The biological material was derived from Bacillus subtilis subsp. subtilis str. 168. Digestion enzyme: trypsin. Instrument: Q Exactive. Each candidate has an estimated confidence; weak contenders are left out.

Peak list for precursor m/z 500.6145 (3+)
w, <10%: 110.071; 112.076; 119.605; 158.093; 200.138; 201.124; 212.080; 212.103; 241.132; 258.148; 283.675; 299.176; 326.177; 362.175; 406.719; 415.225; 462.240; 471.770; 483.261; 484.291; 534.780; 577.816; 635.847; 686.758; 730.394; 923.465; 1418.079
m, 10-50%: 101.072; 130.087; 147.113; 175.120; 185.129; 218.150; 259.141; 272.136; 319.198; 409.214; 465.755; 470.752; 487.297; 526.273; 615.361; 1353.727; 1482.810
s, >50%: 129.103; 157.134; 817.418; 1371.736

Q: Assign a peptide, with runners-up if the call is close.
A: KTRPQGSGQQLTAK (prob. 99%)

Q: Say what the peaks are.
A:
mz,ion
147.113,y1
218.150,y2
319.198,y3
635.847,y12^2
1371.736,y13
406.719,b8^2
470.752,b9^2
534.780,b10^2
1353.727,b13
129.103,y1-H2O
130.087,y1-NH3
200.138,y2-H2O
201.124,y2-NH3
923.465,b9-NH3
462.240,b9-NH3^2
526.273,b10-NH3^2
101.072,Q immonium

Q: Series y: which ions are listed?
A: y1, y2, y3, y12 and y13.

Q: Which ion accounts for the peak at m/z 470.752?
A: That's b9^2 at m/z 470.752, in other words the first 9 residues (KTRPQGSGQ), charge 2+.

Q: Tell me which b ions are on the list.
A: b8, b9, b10 and b13.